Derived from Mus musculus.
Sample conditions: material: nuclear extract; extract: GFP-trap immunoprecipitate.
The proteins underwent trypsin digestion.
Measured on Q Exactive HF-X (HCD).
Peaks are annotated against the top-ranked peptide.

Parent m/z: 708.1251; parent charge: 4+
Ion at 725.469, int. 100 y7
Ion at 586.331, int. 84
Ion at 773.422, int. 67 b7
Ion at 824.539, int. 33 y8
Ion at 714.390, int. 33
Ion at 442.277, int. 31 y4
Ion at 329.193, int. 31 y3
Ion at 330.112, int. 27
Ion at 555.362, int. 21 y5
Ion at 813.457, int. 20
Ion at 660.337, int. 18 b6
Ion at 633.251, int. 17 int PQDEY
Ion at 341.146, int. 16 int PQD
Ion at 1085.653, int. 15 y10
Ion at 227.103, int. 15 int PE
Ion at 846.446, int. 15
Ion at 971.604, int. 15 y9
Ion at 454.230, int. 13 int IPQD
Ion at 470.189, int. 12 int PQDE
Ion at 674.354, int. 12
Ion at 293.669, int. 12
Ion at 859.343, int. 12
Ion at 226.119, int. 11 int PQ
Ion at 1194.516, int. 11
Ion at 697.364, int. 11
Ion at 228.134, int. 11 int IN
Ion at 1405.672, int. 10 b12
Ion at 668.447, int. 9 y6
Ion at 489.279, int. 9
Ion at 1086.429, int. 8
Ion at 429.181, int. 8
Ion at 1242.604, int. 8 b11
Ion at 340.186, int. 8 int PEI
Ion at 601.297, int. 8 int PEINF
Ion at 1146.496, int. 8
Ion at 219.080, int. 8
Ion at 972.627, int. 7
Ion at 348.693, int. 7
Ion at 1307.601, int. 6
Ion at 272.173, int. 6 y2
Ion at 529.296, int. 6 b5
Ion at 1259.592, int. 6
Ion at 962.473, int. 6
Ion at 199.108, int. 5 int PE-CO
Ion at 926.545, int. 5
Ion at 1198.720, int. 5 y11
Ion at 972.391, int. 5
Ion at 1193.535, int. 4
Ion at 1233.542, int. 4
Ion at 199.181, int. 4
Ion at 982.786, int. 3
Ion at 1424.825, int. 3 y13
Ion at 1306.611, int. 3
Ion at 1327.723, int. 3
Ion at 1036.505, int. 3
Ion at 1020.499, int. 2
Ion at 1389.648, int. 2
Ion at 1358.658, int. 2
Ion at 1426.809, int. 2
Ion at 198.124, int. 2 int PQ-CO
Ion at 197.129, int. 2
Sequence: VSDKVMIPQDEYPEINFVGLLIGPR, probability 0.99
Calculated monoisotopic mass: 2828.4783 Da
Precursor mass error: -2.5 ppm
Observed mass: 2828.471 Da
Residues whose order the peaks leave open: V1-V5, P8-E11, P13-E14, P24-R25